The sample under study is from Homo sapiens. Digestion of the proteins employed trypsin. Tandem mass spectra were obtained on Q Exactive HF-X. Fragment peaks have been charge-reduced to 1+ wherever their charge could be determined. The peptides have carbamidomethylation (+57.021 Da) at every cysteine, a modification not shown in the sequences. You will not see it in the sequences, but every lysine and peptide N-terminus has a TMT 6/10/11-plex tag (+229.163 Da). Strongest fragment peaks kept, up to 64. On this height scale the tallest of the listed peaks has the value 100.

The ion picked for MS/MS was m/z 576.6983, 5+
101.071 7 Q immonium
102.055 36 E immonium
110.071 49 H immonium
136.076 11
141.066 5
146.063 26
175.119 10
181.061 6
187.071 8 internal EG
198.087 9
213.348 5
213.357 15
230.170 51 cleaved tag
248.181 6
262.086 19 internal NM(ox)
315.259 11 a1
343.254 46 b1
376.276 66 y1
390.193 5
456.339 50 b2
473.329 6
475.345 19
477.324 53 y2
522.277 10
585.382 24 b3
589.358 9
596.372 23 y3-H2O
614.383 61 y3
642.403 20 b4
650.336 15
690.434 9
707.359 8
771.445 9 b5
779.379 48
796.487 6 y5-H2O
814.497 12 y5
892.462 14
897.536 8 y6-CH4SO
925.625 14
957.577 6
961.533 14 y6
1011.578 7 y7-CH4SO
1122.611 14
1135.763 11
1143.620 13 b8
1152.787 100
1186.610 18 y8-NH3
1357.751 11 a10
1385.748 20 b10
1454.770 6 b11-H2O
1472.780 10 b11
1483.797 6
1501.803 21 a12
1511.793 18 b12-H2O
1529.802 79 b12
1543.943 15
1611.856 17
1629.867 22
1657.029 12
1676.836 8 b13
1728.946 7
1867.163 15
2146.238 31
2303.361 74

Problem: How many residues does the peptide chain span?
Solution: 21 residues in total.

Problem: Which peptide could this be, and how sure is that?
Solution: LLEGEESRLESGM(ox)QNM(ox)SIHTK (99%)

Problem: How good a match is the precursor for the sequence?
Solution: Theoretical m/z = 576.6987, thus error = -0.7 ppm.

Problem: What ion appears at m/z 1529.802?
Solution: Ion b12 is the peak at m/z 1529.802: the first 12 residues (LLEGEESRLESG), charge 1+.

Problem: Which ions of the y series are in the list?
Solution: y1, y2, y3, y5 and y6.